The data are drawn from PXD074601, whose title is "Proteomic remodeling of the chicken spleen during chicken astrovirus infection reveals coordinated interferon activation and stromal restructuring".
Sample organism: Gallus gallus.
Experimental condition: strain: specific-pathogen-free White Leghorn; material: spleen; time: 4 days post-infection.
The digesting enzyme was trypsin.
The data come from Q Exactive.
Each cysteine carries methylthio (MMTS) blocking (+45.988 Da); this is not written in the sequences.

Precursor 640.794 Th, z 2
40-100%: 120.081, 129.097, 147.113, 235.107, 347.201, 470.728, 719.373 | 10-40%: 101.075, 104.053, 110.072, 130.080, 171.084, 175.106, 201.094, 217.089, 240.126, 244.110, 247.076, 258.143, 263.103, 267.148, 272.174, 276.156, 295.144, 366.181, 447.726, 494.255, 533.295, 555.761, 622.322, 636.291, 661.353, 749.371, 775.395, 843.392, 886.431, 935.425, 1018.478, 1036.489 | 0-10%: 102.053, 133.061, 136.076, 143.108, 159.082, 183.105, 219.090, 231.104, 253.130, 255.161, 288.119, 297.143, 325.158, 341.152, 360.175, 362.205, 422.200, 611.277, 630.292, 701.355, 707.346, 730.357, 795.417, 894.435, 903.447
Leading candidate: DFDQNQGETVK, probability 99%
PTMs: none
Monoisotopic mass: 1279.5681 Da
Share of listed intensity explained: 32%
Precursor neutral mass: 1279.573 Da
Assignments: {"imm. F": 120.08, "y1+": 147.11, "a2+": 235.11, "y5-H2O++": 258.14, "b2+": 263.10, "y5++": 267.15, "int. GET": 288.12, "y5+": 533.30, "y6+": 661.35, "y7+": 775.40, "y8-NH3+": 886.43, "y8+": 903.45, "y9+": 1018.48}